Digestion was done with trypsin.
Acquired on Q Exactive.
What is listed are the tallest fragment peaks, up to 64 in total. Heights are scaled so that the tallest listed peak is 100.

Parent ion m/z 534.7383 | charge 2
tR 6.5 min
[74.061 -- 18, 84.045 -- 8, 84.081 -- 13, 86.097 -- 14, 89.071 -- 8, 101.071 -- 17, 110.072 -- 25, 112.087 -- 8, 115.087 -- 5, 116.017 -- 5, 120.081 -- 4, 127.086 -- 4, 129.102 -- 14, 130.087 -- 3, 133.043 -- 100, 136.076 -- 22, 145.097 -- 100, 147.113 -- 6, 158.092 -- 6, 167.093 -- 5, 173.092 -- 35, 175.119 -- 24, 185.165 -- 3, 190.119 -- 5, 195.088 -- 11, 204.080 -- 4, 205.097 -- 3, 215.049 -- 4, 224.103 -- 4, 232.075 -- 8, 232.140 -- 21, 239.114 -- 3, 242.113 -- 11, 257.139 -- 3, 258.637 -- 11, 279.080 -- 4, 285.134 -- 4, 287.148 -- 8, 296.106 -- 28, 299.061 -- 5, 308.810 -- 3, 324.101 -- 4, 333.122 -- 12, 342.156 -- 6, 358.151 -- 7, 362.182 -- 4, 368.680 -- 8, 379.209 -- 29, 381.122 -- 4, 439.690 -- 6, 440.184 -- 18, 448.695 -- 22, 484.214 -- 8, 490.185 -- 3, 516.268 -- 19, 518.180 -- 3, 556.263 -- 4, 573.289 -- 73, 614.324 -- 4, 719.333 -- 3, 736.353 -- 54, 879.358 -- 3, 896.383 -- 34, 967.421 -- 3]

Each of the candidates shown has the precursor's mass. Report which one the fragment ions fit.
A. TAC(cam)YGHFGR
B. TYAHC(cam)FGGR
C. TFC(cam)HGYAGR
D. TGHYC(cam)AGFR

The answer is TAC(cam)YGHFGR, option A.

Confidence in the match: very high, 99%
Matched peaks:
145.097  a(2)
133.043  immonium C(cam)
573.289  y(5)
736.353  y(6)
173.092  b(2)
896.383  y(7)
379.209  y(3)
296.106  C(cam)Y-CO internal
110.072  immonium H
175.119  y(1)
448.695  y(7)^2
136.076  immonium Y
232.140  y(2)
516.268  y(4)
74.061  a(1)
440.184  y(7)-NH3^2
333.122  b(3)
195.088  GH internal
258.637  y(4)^2
112.087  immonium R-NH3
484.214  y(8)^2
368.680  y(6)^2
232.075  AC(cam) internal
287.148  y(5)^2
358.151  YGH internal
158.092  y(1)-NH3
342.156  GHF internal
167.093  GH-CO internal
381.122  C(cam)YG internal
285.134  HF internal
362.182  y(3)-NH3
556.263  y(5)-NH3
324.101  C(cam)Y internal
120.081  immonium F
204.080  AC(cam)-CO internal
879.358  y(7)-NH3
719.333  y(6)-NH3
518.180  C(cam)YGH internal
205.097  FG internal
257.139  HF-CO internal
967.421  y(8)